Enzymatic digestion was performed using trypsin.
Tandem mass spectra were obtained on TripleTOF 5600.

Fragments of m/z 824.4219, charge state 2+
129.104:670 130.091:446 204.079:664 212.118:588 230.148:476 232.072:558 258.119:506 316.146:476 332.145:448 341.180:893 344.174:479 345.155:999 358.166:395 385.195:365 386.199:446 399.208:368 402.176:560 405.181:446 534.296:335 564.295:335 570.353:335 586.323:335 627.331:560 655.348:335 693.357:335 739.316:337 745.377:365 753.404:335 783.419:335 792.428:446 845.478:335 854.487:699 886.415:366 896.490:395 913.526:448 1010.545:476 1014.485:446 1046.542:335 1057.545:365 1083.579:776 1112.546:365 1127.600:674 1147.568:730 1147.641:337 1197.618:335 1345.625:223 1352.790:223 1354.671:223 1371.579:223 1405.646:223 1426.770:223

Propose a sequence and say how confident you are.
C(+57.02)AIGVTHFQLVQM(+15.99)K [almost certain]

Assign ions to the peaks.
[(204.079, "a2"), (230.148, "y2-CH4SO"), (232.072, "b2"), (345.155, "b3"), (402.176, "b4"), (405.181, "y3-NH3"), (564.295, "b10(2+)"), (570.353, "y5-CH4SO"), (745.377, "y6-NH3"), (845.478, "y7-CH4SO"), (886.415, "b8"), (1014.485, "b9"), (1046.542, "y8"), (1083.579, "y9-CH4SO"), (1147.568, "y9"), (1354.671, "b12")]